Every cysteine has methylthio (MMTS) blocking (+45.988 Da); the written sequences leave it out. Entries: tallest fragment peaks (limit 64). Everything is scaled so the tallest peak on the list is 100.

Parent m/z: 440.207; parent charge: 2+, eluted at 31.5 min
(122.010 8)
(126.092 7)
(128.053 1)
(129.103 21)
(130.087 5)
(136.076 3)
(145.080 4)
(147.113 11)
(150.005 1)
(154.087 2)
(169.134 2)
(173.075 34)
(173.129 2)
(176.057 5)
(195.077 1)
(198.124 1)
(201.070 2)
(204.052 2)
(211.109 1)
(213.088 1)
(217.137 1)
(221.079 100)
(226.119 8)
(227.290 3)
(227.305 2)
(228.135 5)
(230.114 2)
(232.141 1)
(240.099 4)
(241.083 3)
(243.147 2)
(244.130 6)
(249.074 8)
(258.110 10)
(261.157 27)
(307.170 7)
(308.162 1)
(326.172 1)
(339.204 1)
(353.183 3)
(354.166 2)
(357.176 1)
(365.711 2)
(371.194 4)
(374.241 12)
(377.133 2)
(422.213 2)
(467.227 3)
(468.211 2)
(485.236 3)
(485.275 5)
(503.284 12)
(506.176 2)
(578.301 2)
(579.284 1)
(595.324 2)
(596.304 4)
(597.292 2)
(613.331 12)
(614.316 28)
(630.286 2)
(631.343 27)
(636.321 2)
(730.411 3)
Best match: CVEQINK (likely); else CVQEINK (unlikely)
Fragment assignments (first sequence): 147.11 y1, 261.16 y2, 374.24 y3, 631.34 y5, 730.41 y6, 365.71 y6++, 249.07 b2, 506.18 b4, 129.10 y1-H2O, 130.09 y1-NH3, 243.15 y2-H2O, 244.13 y2-NH3, 485.28 y4-NH3, 613.33 y5-H2O, 614.32 y5-NH3, 307.17 y5-H2O++, 122.01 a1, 221.08 a2, 228.14 int. IN, 230.11 int. EQ-CO, 240.10 int. EQ-H2O, 258.11 int. EQ, 353.18 int. EQI-H2O, 357.18 int. VEQ, 371.19 int. EQI, 485.24 int. EQIN

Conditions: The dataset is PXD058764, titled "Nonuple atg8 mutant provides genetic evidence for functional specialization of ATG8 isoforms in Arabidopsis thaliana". The sample derives from Arabidopsis thaliana. The proteins were cleaved with trypsin. Acquisition details: instrument Orbitrap Exploris 480, fragmentation HCD.